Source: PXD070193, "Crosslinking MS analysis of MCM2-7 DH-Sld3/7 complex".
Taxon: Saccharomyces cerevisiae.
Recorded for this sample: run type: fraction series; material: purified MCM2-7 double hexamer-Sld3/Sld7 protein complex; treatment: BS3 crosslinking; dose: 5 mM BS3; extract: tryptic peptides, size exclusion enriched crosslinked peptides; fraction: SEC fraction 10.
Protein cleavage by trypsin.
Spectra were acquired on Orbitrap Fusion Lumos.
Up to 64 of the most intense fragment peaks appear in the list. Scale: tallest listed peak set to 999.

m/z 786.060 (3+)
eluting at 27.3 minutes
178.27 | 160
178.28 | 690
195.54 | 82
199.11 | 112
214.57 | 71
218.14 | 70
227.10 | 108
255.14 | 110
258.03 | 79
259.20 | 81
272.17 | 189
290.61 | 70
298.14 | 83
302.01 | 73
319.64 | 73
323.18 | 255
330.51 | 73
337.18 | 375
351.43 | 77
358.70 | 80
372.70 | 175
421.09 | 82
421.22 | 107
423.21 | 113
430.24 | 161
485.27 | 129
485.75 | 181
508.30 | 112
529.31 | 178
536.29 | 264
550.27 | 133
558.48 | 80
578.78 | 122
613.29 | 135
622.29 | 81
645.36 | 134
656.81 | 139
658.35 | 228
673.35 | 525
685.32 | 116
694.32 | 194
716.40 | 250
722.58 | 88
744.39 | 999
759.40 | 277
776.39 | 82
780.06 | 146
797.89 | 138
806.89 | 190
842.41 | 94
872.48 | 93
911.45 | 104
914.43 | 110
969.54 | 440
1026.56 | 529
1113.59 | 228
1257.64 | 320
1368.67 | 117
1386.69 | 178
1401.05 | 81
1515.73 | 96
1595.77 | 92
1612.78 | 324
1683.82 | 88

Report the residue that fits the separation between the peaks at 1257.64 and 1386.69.
The gap is 129.05, which matches glutamate (E), residue mass 129.04.

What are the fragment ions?
b6 at 744.39; y10 at 1026.56; b5 at 673.35; y9 at 969.54; b5++ at 337.18; y16 at 1612.78; y13 at 1257.64; y7 at 759.40; b4 at 536.29; a6 at 716.40; y6 at 658.35; y11 at 1113.59; b13++ at 694.32; y16++ at 806.89; y2 at 272.17; b8++ at 485.75; y14 at 1386.69; y5 at 529.31; b6++ at 372.70; y4 at 430.24; precursor-H2O+++ at 780.06; b12-H2O++ at 656.81; y16-H2O++ at 797.89; b11-H2O++ at 613.29; a5 at 645.36; b9++ at 550.27; y9++ at 485.27; b10++ at 578.78; y14-H2O at 1368.67; b13-H2O++ at 685.32; b3 at 423.21; int. TP at 199.11; a4 at 508.30; b17++ at 914.43; y2-NH3 at 255.14; int. PE at 227.10; b7++ at 421.22; y15 at 1515.73; y17++ at 842.41; y8 at 872.48; y16-NH3 at 1595.77; y17 at 1683.82; int. APE at 298.14; b11++ at 622.29

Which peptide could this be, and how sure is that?
REHLHAPEEGSSGPLTEVGTPR 0.99

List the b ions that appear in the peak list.
b3, b4, b5, b6, b7, b8, b9, b10, b11, b13 and b17.